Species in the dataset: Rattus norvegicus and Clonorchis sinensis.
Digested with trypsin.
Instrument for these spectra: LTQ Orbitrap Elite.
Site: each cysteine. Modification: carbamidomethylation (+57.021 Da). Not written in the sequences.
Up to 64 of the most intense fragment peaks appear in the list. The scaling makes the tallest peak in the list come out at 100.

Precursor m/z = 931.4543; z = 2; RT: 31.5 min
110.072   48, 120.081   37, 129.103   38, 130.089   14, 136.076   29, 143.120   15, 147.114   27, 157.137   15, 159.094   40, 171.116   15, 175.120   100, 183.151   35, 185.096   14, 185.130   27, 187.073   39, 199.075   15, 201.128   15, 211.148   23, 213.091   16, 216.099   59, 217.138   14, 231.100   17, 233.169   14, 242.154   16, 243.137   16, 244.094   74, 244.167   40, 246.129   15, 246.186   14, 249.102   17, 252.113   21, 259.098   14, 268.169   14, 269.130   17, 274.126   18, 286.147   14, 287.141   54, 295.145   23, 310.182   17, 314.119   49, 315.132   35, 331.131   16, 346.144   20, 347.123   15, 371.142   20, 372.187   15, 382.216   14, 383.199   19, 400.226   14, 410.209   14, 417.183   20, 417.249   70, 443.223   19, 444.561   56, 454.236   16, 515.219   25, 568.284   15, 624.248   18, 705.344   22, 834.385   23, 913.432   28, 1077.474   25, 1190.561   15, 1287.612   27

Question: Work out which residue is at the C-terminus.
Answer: K (lysine).

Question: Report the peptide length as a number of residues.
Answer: Residue count: 18.

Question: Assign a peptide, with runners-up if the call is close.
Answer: GEGALFPLGGEEHNSGYK [0.99]

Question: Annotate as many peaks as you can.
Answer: 147.114 -> y1; 310.182 -> y2; 454.236 -> y4; 568.284 -> y5; 705.344 -> y6; 834.385 -> y7; 1077.474 -> y10; 1190.561 -> y11; 1287.612 -> y12; 187.073 -> b2; 244.094 -> b3; 315.132 -> b4; 129.103 -> y1-H2O; 130.089 -> y1-NH3; 410.209 -> b5-H2O; 216.099 -> a3; 287.141 -> a4; 242.154 -> internal GAL; 268.169 -> internal PLG; 110.072 -> Imm-H; 120.081 -> Imm-F; 136.076 -> Imm-Y

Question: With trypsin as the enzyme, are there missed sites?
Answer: Missed sites: 0.

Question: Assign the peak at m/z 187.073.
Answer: The ion at m/z 187.073 is b2, corresponding to the first 2 residues (GE), charge 1+.